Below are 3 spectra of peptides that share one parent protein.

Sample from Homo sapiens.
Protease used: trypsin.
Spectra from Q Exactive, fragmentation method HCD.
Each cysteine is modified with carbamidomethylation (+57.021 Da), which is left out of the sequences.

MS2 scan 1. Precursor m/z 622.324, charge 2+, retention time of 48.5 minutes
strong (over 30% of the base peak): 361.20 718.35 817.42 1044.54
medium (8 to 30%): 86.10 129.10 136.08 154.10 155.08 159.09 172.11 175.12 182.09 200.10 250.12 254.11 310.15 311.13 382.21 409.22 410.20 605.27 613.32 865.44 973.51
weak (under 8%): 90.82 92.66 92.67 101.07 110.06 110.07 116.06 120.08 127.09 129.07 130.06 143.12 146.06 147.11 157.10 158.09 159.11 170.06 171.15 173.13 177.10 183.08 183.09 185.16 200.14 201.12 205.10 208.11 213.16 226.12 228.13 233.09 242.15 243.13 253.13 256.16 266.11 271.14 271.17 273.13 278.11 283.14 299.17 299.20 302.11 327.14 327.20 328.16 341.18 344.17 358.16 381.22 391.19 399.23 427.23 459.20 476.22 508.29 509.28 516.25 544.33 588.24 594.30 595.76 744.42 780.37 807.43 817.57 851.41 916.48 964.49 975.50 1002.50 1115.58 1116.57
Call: QAAGVVIEDWR
How sure: confident, 99%
Interpreted peaks: 361.20 -> y2+; 817.42 -> y6+; 1044.54 -> y9+; 718.35 -> y5+; 973.51 -> y8+; 311.13 -> b4-NH3+; 254.11 -> b3-NH3+; 172.11 -> a2+; 182.09 -> b2-H2O+; 175.12 -> y1+; 200.10 -> b2+; 605.27 -> y4+; 86.10 -> imm(L/I); 310.15 -> b4-H2O+; 613.32 -> parent-H2O++; 410.20 -> b5-NH3+; 129.10 -> internal GV-CO; 159.09 -> imm(W); 409.22 -> y6++; 865.44 -> b9-H2O+; 476.22 -> y3+; 253.13 -> b3-H2O+; 916.48 -> y7+; 271.14 -> b3+; 1115.58 -> y10+; 228.13 -> internal AGV; 101.07 -> a1+; 183.08 -> b2-NH3+; 344.17 -> y2-NH3+; 185.16 -> internal VI-CO; 508.29 -> b6-H2O+; 328.16 -> b4+; 158.09 -> y1-NH3+; 256.16 -> internal GVV; 299.17 -> internal AAGV; 399.23 -> a5+; 327.20 -> internal AGVV; 129.07 -> internal AG; 427.23 -> b5+; 213.16 -> internal VI; 157.10 -> internal GV; 459.20 -> y3-NH3+; 588.24 -> y4-NH3+; 302.11 -> internal DW; 358.16 -> internal IED; 243.13 -> internal IE; 183.09 -> b2-H2O+ M+1

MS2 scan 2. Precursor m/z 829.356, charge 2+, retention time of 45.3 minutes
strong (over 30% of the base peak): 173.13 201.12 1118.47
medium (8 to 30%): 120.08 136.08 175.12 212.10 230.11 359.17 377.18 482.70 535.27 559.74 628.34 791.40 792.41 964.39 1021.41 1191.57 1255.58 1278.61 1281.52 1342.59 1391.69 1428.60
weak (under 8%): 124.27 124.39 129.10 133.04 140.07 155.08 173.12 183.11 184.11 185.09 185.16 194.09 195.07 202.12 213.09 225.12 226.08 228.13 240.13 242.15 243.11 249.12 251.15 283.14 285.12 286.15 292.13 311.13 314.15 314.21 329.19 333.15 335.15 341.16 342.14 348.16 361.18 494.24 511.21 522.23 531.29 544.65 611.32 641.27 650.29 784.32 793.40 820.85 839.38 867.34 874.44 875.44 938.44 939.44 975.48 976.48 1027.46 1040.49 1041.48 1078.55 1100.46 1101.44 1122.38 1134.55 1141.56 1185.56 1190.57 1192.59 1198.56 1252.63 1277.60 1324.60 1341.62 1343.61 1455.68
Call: QTFYPGPGCDSLCR
How sure: confident, 99%
Interpreted peaks: 1118.47 -> y10+; 173.13 -> internal SL-CO; 201.12 -> internal SL; 559.74 -> y10++; 535.27 -> y4+; 359.17 -> b3-H2O+; 120.08 -> imm(F); 136.08 -> imm(Y); 230.11 -> b2+; 212.10 -> b2-H2O+; 1021.41 -> y9+; 1281.52 -> y11+; 964.39 -> y8+; 175.12 -> y1+; 377.18 -> b3+; 482.70 -> y8++; 1428.60 -> y12+; 867.34 -> y7+; 1101.44 -> y10-NH3+; 213.09 -> b2-NH3+; 522.23 -> b4-H2O+; 820.85 -> parent-NH3++; 641.27 -> y11++; 1100.46 -> y10-H2O+; 202.12 -> a2+; 133.04 -> imm(C(cam)); 650.29 -> y5+; 511.21 -> y9++; 249.12 -> internal TF; 183.11 -> internal SL-H2O; 155.08 -> internal PG; 335.15 -> y2+

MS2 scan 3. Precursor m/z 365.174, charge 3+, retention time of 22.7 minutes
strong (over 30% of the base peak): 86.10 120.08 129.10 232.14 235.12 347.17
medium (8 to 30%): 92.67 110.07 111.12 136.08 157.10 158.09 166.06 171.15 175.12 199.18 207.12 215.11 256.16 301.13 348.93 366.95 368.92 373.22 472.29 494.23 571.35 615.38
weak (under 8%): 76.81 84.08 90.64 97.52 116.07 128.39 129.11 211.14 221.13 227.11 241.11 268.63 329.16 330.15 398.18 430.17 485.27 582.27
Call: PHYTTFDGR
How sure: confident, 99%
Interpreted peaks: 120.08 -> imm(F); 232.14 -> y2+; 235.12 -> b2+; 347.17 -> y3+; 175.12 -> y1+; 494.23 -> y4+; 110.07 -> imm(H); 136.08 -> imm(Y); 158.09 -> y1-NH3+; 301.13 -> internal HY; 207.12 -> a2+; 215.11 -> y2-NH3+; 329.16 -> y3-H2O+; 398.18 -> b3+; 582.27 -> b5-H2O+; 241.11 -> b4-H2O++

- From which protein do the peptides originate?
  IgGFc-binding protein (FCGBP, Q9Y6R7).